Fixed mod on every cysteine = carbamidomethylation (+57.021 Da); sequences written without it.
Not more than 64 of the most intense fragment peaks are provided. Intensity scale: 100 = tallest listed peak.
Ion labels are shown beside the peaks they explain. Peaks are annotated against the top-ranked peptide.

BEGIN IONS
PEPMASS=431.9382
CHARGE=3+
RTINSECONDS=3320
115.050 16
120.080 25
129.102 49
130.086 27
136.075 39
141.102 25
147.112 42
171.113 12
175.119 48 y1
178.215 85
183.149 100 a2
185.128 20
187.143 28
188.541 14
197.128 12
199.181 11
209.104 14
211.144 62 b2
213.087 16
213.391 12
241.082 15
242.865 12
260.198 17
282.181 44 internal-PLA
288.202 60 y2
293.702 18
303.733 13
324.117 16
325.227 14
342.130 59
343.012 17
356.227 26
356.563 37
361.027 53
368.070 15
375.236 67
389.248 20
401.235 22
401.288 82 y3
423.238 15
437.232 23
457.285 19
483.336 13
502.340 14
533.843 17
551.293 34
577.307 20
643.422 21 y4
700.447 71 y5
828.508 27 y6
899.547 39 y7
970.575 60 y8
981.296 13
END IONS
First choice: LPLAAQGK[GG]LIR
Reliability: very strong
Modified residues: a diglycine remnant of ubiquitin on K8
Formula: C58H104N18O15
Monoisotopic mass: 1292.7929 Da
Bond coverage: 9 of 10
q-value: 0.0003
Species: Homo sapiens
Residues whose order the peaks leave open: L1-P2

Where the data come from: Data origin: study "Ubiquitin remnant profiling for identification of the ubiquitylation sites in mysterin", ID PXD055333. Taxon: Homo sapiens. Experimental condition: strain: HEK293T; material: cells; genotype: mysterin RING finger mutant (H4014N) overexpression; extract: K-ε-GG ubiquitin remnant peptide enrichment. Proteins were proteolysed with trypsin. The instrument in this experiment was Orbitrap Fusion Lumos; ions were fragmented by HCD.